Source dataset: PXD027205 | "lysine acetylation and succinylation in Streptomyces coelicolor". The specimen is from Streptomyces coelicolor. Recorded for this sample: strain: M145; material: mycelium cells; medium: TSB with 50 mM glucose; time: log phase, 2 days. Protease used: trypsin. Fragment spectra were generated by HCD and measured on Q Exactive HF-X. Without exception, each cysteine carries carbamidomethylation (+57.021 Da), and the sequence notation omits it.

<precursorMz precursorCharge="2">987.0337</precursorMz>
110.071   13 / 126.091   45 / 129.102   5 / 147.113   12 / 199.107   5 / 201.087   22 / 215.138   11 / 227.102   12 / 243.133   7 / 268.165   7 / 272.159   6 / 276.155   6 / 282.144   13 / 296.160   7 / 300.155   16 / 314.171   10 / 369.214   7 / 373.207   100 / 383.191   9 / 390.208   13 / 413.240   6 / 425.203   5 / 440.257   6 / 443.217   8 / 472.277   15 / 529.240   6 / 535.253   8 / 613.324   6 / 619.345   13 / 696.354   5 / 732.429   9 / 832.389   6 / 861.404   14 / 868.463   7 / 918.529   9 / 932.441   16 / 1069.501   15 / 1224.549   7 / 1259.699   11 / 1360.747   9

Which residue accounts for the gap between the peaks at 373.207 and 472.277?
The peaks are 99.070 apart, matching valine (V) with residue mass 99.068.

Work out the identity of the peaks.
147.113 → y1
276.155 → y2
373.207 → y3
472.277 → y4
619.345 → y5
732.429 → y6
918.529 → y8
1259.699 → y12
1360.747 → y13
201.087 → b2
314.171 → b3
443.217 → b4
613.324 → b5
129.102 → y1-H2O
296.160 → b3-H2O
425.203 → b4-H2O
696.354 → b6-H2O
199.107 → int. PE-CO
215.138 → int. IE-CO
227.102 → int. PE
243.133 → int. IE
272.159 → int. K(+42.01)T
282.144 → int. EK(+42.01)-H2O
300.155 → int. EK(+42.01)
413.240 → int. IEK(+42.01)
126.091 → K(ac)-NH3 immonium

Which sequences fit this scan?
EAIEK(+42.01)TGANVSVIFVPEK (secure, 99%)

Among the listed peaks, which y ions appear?
y1, y2, y3, y4, y5, y6, y8, y12 and y13.